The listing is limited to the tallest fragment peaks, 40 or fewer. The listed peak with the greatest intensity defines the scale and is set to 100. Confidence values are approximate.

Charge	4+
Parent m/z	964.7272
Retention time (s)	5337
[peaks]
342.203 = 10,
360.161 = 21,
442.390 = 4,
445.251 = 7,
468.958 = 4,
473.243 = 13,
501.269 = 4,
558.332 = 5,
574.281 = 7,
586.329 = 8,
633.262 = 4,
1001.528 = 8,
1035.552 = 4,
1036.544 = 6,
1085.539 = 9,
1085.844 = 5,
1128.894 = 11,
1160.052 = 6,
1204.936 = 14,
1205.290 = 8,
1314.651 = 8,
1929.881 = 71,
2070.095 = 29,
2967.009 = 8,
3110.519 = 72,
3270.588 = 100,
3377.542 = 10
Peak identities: 342.203 is int. LDL | 360.161 is b3 | 445.251 is a4 | 473.243 is b4 | 501.269 is y10++ | 558.332 is a5 | 574.281 is y6 | 586.329 is b5 | 1001.528 is y10 | 1035.552 is y21++ | 1085.539 is y11-NH3 | 1314.651 is y26++ | 2070.095 is y21 | 3110.519 is y30 | 3270.588 is y31
Candidate: MLDLIC(cam)PQEKPC(cam)DSVPSTRPASLSATPTKTPSAATQ
Chance of being right: 0.60
Other possibilities: another sequence or form 0.40

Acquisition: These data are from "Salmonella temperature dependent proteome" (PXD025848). Species of origin: Salmonella enterica subsp. enterica serovar Typhimurium str. 14028S. Digestion enzyme: trypsin. Acquisition instrument: Q Exactive.